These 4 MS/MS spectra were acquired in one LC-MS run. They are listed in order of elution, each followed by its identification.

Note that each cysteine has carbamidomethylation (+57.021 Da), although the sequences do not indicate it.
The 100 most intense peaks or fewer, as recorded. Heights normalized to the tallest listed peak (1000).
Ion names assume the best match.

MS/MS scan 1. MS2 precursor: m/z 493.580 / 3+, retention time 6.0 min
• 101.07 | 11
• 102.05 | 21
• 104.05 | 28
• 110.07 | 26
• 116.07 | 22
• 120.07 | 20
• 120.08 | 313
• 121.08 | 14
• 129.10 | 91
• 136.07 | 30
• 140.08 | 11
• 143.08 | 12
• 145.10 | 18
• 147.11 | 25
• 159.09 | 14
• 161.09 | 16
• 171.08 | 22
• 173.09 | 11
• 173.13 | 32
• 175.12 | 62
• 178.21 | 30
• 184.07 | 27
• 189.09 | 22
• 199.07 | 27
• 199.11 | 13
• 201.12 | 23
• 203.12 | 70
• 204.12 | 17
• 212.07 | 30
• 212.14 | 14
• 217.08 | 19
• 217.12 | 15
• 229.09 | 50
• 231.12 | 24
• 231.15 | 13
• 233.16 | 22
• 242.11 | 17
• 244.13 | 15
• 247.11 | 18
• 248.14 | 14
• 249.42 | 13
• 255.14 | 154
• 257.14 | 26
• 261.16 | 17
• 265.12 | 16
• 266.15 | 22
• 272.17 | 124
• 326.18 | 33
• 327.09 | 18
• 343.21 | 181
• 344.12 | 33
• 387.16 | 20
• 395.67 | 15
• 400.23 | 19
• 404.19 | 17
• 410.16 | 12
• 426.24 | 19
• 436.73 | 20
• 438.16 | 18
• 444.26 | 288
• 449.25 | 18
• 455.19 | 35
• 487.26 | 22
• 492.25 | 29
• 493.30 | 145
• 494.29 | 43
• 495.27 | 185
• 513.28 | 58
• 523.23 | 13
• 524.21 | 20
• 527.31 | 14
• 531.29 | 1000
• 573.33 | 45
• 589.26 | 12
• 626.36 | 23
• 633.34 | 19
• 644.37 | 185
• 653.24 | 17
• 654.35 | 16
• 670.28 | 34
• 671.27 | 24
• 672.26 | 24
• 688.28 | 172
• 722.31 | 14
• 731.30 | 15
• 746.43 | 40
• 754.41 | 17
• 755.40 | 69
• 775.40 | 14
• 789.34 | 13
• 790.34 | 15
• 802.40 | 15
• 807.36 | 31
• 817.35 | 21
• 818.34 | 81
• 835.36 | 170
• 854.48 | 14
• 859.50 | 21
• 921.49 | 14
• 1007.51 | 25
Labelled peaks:
mz,ion
175.12,y1
272.17,y2
343.21,y3
444.26,y4
531.29,y5
266.15,y5 2+
644.37,y6
1007.51,y9
229.09,b2
344.12,b3
688.28,b6
835.36,b7
255.14,y2-NH3
326.18,y3-NH3
426.24,y4-H2O
513.28,y5-H2O
257.14,y5-H2O 2+
626.36,y6-H2O
212.07,b2-NH3
327.09,b3-NH3
455.19,b4-NH3
670.28,b6-H2O
671.27,b6-NH3
817.35,b7-H2O
818.34,b7-NH3
807.36,a7
145.10,internal-TA-CO
161.09,internal-ST-CO
171.08,internal-ST-H2O
173.09,internal-TA
173.13,internal-LS-CO
189.09,internal-ST
199.07,internal-SE-H2O
201.12,internal-LS
217.08,internal-SE
233.16,internal-FL-CO
244.13,internal-DK
261.16,internal-FL
492.25,internal-KSEF
102.05,E immonium
120.08,F immonium
121.08,F immonium isotope
First choice: NNDKSEFLSTAPR
Chance of being right: 99%
PTMs: none | Bonds covered: 10 of 12

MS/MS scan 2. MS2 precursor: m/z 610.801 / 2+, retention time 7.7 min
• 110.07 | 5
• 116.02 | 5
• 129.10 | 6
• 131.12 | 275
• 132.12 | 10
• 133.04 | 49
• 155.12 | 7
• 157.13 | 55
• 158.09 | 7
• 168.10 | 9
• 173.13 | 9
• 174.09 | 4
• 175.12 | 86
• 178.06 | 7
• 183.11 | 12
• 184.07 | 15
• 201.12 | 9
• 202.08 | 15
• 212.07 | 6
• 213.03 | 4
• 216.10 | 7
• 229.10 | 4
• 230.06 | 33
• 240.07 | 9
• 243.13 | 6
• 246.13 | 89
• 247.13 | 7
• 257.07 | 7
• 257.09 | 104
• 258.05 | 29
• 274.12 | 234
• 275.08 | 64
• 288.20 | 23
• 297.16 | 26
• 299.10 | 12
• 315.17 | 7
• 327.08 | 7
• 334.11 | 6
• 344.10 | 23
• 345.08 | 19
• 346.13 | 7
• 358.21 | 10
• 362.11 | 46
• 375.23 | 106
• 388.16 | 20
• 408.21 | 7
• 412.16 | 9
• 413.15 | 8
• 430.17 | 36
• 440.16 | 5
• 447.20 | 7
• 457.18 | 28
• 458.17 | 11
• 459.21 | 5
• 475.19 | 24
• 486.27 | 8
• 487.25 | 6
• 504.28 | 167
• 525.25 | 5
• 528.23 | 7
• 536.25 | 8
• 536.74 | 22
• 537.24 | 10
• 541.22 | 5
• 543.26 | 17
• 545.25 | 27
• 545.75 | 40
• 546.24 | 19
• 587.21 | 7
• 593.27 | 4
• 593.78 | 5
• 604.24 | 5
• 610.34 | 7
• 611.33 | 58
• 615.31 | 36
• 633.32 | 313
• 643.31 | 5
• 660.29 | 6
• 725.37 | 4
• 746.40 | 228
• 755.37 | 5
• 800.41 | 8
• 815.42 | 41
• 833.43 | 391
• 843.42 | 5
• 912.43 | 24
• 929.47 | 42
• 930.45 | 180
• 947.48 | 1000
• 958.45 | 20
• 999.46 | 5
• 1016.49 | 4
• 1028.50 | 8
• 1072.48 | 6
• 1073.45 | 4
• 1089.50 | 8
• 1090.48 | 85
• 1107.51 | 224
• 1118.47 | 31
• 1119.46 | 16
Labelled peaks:
mz,ion
175.12,y1
288.20,y2
375.23,y3
504.28,y4
633.32,y5
746.40,y6
833.43,y7
947.48,y8
1107.51,y9
274.12,b2
388.16,b3
475.19,b4
158.09,y1-NH3
358.21,y3-NH3
486.27,y4-H2O
487.25,y4-NH3
615.31,y5-H2O
815.42,y7-H2O
408.21,y7-H2O 2+
929.47,y8-H2O
930.45,y8-NH3
1089.50,y9-H2O
1090.48,y9-NH3
545.25,y9-H2O 2+
545.75,y9-NH3 2+
457.18,b4-H2O
458.17,b4-NH3
246.13,a2
447.20,a4
173.13,internal-SL-CO
174.09,internal-NS-CO
183.11,internal-SL-H2O
184.07,internal-NS-H2O
201.12,internal-SL
202.08,internal-NS
243.13,internal-LE
275.08,internal-CN
297.16,internal-NSL-H2O
315.17,internal-NSL
344.10,internal-CNS-H2O
362.11,internal-CNS
459.21,internal-SLEE
133.04,C(cam) immonium
247.13,a2 isotope
First choice: LCNSLEESIR
Chance of being right: 99%
PTMs: only the fixed ones | Bonds covered: 9 of 9

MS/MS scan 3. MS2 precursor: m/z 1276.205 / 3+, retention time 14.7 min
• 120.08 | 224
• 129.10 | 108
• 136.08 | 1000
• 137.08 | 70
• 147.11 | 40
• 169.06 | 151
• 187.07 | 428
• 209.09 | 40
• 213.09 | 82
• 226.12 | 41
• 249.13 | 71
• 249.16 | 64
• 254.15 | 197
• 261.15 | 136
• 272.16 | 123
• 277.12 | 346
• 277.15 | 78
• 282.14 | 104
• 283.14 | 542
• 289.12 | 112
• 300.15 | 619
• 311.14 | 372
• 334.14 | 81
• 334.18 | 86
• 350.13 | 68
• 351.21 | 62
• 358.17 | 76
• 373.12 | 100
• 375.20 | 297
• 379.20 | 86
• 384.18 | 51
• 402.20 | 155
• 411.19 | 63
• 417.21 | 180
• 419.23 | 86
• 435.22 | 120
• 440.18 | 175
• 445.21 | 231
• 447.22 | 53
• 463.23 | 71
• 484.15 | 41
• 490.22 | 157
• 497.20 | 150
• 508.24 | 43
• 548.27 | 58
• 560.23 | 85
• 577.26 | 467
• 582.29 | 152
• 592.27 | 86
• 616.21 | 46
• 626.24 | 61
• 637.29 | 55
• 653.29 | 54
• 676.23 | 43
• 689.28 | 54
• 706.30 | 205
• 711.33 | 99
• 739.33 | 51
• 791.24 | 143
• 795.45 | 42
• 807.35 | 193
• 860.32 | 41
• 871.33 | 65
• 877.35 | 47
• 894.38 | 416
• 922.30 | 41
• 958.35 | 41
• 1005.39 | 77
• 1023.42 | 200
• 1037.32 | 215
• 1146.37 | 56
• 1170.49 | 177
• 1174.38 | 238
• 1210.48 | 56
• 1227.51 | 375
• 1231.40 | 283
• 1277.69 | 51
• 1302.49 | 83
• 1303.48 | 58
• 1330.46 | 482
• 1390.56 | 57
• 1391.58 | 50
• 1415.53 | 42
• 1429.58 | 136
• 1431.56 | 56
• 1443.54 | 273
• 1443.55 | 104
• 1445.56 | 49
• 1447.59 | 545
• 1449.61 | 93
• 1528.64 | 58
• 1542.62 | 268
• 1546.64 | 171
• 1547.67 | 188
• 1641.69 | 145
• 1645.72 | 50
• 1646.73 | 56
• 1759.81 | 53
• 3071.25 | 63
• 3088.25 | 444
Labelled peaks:
mz,ion
147.11,y1
261.15,y2
375.20,y3
490.22,y4
577.26,y5
706.30,y6
807.35,y7
894.38,y8
1023.42,y9
1170.49,y10
1227.51,y11
1390.56,y12
1447.59,y13
1645.72,y15
3088.25,y28
187.07,b2
300.15,b3
739.33,b6
129.10,y1-H2O
358.17,y3-NH3
560.23,y5-NH3
689.28,y6-NH3
877.35,y8-NH3
1210.48,y11-NH3
1429.58,y13-H2O
1528.64,y14-H2O
3071.25,y28-NH3
169.06,b2-H2O
282.14,b3-H2O
445.21,b4-H2O
592.27,b5-H2O
272.16,a3
711.33,a6
213.09,internal-PD
277.12,internal-FE
277.15,internal-IY
283.14,internal-YF-CO
311.14,internal-YF
334.14,internal-GFE
334.18,internal-GIY
373.12,internal-PDC
440.18,internal-YFE
497.20,internal-YGFE
676.23,internal-PDCSSE
120.08,F immonium
136.08,Y immonium
137.08,Y immonium isotope
1646.73,y15 isotope
First choice: EGIYFEPDCSSEDMDHGVLVVGYGFESTESDNNK
Chance of being right: 99%
PTMs: only the fixed ones | Bonds covered: 17 of 33

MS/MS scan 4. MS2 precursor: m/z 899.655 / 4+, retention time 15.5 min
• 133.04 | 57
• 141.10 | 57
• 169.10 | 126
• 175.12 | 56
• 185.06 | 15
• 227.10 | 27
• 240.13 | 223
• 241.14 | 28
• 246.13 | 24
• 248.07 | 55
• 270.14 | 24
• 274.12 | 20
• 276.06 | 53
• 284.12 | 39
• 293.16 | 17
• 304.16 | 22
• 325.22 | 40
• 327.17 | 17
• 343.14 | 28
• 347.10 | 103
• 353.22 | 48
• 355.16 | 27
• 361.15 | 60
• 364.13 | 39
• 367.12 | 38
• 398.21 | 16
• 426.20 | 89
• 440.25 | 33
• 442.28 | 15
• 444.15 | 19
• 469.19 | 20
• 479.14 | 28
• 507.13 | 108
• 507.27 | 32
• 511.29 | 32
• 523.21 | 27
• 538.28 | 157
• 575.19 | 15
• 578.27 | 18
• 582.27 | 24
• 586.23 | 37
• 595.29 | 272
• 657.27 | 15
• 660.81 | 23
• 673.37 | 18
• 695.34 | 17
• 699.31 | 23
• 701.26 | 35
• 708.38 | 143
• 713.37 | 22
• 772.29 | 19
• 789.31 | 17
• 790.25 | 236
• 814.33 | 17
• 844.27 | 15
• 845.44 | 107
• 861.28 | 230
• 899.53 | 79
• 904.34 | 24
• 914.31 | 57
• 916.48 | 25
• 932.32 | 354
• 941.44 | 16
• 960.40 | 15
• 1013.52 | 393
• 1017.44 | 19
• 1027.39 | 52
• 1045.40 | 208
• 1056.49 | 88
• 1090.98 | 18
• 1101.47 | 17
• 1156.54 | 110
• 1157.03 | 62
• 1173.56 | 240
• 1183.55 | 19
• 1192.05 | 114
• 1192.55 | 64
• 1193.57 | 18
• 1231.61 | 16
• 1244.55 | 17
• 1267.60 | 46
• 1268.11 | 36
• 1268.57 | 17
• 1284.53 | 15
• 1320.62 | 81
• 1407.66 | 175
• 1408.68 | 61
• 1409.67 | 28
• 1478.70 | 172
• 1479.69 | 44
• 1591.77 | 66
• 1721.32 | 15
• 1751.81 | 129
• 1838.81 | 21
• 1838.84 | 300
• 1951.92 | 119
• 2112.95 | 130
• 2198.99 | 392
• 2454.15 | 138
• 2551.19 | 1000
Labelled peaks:
mz,ion
175.12,y1
304.16,y2
538.28,y4
595.29,y5
708.38,y6
845.44,y7
916.48,y8
1013.52,y9
507.27,y9 2+
1173.56,y10
1320.62,y11
660.81,y11 2+
1407.66,y12
1478.70,y13
1591.77,y14
1751.81,y15
1838.84,y16
1951.92,y17
1056.49,y18 2+
2198.99,y19
1156.54,y20 2+
1192.05,y21 2+
2454.15,y22
2551.19,y23
276.06,b2
347.10,b3
507.13,b4
790.25,b7
861.28,b8
932.32,b9
1045.40,b10
1284.53,b13
578.27,y5-NH3
1090.98,y19-H2O 2+
1183.55,y21-NH3 2+
1267.60,y23-NH3 2+
914.31,b9-H2O
1027.39,b10-H2O
133.04,a1
248.07,a2
479.14,a4
141.10,internal-PA-CO
169.10,internal-PA
227.10,internal-PE
240.13,internal-PAA
246.13,internal-CL-CO
274.12,internal-CL
284.12,internal-PEG
343.14,internal-LSC-H2O
353.22,internal-AALP
355.16,internal-PEGA
361.15,internal-LSC
426.20,internal-PEGAA
440.25,internal-PAALS
444.15,internal-DACP
241.14,internal-PAA isotope
1157.03,y20 2+ isotope
1192.55,y21 2+ isotope
1268.11,y23-NH3 2+ isotope
1479.69,y13 isotope
First choice: CDACPEGAALPAALSCLSCLASFCPAHLGPHER
Chance of being right: 99%
PTMs: only the fixed ones | Bonds covered: 28 of 32

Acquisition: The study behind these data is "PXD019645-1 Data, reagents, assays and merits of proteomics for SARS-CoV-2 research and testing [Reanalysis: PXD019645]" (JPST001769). enzyme=trypsin. Run on Orbitrap Fusion Lumos.